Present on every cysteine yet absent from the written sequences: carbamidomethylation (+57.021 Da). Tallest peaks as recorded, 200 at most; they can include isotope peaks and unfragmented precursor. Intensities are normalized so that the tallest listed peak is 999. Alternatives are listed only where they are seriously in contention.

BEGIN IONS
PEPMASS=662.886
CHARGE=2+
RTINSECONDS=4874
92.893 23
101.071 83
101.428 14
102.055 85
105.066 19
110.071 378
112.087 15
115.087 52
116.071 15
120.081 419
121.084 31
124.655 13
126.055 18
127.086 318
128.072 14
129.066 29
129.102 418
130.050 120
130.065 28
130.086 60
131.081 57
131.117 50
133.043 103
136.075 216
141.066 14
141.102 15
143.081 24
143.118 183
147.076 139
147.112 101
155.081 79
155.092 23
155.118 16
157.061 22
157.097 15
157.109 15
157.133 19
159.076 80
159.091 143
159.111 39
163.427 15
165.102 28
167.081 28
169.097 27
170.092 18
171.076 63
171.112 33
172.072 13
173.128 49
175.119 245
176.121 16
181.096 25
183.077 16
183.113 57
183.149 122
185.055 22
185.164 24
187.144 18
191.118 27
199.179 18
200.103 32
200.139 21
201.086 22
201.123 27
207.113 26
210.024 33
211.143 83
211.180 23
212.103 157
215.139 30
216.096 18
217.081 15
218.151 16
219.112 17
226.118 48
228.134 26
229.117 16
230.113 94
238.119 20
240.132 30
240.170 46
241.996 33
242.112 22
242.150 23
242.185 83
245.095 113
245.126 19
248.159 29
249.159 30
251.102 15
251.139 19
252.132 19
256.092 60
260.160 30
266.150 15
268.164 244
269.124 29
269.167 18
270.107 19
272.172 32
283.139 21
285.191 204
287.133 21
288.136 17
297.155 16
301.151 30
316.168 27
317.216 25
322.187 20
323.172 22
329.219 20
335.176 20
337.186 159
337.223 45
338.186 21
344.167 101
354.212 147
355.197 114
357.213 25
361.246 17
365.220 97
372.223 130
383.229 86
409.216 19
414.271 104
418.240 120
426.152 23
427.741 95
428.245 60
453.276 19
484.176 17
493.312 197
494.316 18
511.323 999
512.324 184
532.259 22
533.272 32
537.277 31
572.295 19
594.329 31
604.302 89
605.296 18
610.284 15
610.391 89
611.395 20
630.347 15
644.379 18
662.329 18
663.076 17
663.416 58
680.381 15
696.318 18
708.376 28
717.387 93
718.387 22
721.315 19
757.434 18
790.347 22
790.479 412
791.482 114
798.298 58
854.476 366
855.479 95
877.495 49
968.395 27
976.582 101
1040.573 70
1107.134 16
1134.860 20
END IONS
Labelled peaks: y1-H2O+ 129.102 | y1-NH3+ 130.086 | y1+ 147.112 | y2-H2O+ 242.185 | internal PPG 252.132 | b2-NH3+ 268.164 | b2-NH3+ isotope 269.167 | b2+ 285.191 | y3+ 317.216 | b3-H2O+ 354.212 | b3-NH3+ 355.197 | internal PPGI 365.220 | b3+ 372.223 | y4+ 414.271 | y8++ 427.741 | y8++ isotope 428.245 | b4-H2O+ 453.276 | y5+ 511.323 | y5+ isotope 512.324 | y6+ 610.391 | y6+ isotope 611.395 | y7+ 757.434 | y8-CH4SO+ 790.479 | y8-CH4SO+ isotope 791.482 | y8+ 854.476 | y8+ isotope 855.479 | y10-CH4SO+ 976.582 | y10+ 1040.573
Call: LK[Carbamyl]SVPM[Oxidation]VPPGIK
ID confidence: strong
PTMs: carbamylation on K2 and oxidation on M6
Elemental formula: C60H105N15O16S
Explained intensity: 39%
Cleavages seen: 9 of 11
From protein: Lumican (LUM, P51884)
Protein's organism: Homo sapiens
Precursor neutral mass: 1323.757 Da

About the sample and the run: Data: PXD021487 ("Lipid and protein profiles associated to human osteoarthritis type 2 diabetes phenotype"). Sample source (organism): Homo sapiens. Experimental condition: material: cartilage tissue; clinical group: osteoarthritis; extract: tryptic peptide digest. Protease for the digest: trypsin. Setup: Q Exactive, HCD.